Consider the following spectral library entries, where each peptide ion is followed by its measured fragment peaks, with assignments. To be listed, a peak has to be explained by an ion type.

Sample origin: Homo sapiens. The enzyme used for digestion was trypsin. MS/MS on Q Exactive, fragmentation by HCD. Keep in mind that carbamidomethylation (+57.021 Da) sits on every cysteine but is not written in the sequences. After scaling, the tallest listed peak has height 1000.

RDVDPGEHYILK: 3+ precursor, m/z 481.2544
102.055;70 "E immonium"
110.071;341 "H immonium"
127.087;39 "int PG-CO"
129.102;396 "y1-H2O+"
130.086;374 "y1-NH3+"
136.076;270 "Y immonium"
147.113;390 "y1+"
155.081;67 "int PG"
213.087;20 "int DP"
242.185;26 "y2-H2O+"
249.160;27 "int YI-CO"
255.109;35 "b2-NH3+"
260.197;131 "y2+"
267.108;22 "int EH"
272.135;80 "b2+"
273.135;48 "int HY-CO"
277.154;29 "int YI"
284.124;32 "int PGE"
301.129;55 "int HY"
324.131;23 "int GEH"
337.204;38 "y5++"
371.203;54 "b3+"
373.280;25 "y3+"
421.183;89 "int PGEH"
453.707;150 "b8++"
469.204;63 "b4-NH3+"
478.763;250 "y8++"
486.231;1000 "b4+"
535.238;103 "b9++"
536.345;50 "y4+"
584.245;98 "int PGEHY"
591.781;37 "b10++"
640.304;48 "b6+"
673.407;37 "y5+"
697.330;87 "int PGEHYI"
769.346;103 "b7+"
859.467;75 "y7+"
906.407;24 "b8+"
Match probability: 99%